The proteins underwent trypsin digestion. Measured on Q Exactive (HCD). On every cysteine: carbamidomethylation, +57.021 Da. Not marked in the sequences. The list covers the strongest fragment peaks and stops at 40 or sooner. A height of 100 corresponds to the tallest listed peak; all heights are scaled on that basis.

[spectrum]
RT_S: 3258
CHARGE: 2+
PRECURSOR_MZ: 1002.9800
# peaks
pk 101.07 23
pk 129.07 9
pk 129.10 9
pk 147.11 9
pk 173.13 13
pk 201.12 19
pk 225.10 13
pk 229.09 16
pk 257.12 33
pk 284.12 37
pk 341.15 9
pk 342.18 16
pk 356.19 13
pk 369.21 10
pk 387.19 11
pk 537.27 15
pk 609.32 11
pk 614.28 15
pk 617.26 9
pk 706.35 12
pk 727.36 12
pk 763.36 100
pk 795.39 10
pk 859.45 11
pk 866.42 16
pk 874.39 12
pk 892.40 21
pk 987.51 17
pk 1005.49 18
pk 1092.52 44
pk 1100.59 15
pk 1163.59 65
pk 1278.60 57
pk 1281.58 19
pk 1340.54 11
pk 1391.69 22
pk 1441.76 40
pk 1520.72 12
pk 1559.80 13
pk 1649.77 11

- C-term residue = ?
  Residue: lysine (K).

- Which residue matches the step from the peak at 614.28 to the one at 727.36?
  The difference is 113.08, which corresponds to leucine or isoleucine (L/I), residue mass 113.08.

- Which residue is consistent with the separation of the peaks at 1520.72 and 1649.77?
  The residue mass of glutamate (E) is 129.04, which matches the gap of 129.05.

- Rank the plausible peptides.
  GAQVEEIWSLEPENFEK (0.99)

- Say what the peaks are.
  101.07 a(2); 129.07 b(2); 129.10 y(1)-18; 147.11 y(1); 173.13 internal SL-28; 201.12 internal SL; 257.12 b(3); 341.15 internal PEN; 356.19 b(4); 537.27 y(4); 614.28 b(6); 617.26 internal PENFE; 727.36 b(7); 763.36 y(6); 874.39 y(7)-18; 892.40 y(7); 1005.49 y(8); 1092.52 y(9); 1278.60 y(10); 1391.69 y(11); 1520.72 y(12); 1649.77 y(13)

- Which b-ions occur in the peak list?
  b2, b3, b4, b6 and b7.

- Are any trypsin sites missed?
  There are none.